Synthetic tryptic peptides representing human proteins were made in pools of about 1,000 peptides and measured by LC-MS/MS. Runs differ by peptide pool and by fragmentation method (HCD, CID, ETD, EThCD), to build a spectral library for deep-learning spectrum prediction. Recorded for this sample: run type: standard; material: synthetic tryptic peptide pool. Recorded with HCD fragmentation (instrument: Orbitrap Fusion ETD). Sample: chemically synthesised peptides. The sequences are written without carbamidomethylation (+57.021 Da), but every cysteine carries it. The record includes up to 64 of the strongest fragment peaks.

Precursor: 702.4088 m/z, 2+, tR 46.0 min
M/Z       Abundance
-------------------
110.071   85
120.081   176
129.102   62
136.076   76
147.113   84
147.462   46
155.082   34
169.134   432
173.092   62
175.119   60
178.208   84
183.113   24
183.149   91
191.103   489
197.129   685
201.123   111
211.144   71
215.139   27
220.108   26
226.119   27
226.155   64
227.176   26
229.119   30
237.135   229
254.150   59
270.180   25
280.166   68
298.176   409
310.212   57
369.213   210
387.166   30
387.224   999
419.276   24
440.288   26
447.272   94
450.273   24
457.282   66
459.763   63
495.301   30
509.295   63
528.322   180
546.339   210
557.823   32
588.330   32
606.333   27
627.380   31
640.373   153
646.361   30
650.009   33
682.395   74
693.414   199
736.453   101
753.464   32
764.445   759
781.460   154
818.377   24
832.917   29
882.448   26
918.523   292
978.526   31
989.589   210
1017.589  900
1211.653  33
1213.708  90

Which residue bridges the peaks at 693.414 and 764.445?
Difference 71.031, in line with alanine (A) (residue mass 71.037).

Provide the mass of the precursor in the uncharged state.
Subtract 1.00728 from the m/z and multiply the result by 2: 1402.803 Da.

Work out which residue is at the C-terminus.
Alanine (A)

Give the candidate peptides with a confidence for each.
VHPLVFAPGVPVTA
Estimated probability: 0.99

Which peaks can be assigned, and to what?
y2+ = 191.103 | y4+ = 387.224 | y7+ = 640.373 | b2+ = 237.135 | b4+ = 447.272 | b5+ = 546.339 | b6+ = 693.414 | b7+ = 764.445 | b9+ = 918.523 | b9++ = 459.763 | b10+ = 1017.589 | b10++ = 509.295 | b11++ = 557.823 | b12+ = 1213.708 | y2-H2O+ = 173.092 | y4-H2O+ = 369.213 | a4+ = 419.276 | a7+ = 736.453 | a10+ = 989.589 | int PG = 155.082 | int VP-CO = 169.134 | int VT-H2O = 183.113 | int PL-CO = 183.149 | int VP = 197.129 | int VT = 201.123 | int PL = 211.144 | int APG = 226.119 | int PGV = 254.150 | int PVT-H2O = 280.166 | int PVT = 298.176 | int PLV = 310.212 | int PGVPV = 450.273 | int PLVF = 457.282 | int PLVFA = 528.322 | H immonium = 110.071 | F immonium = 120.081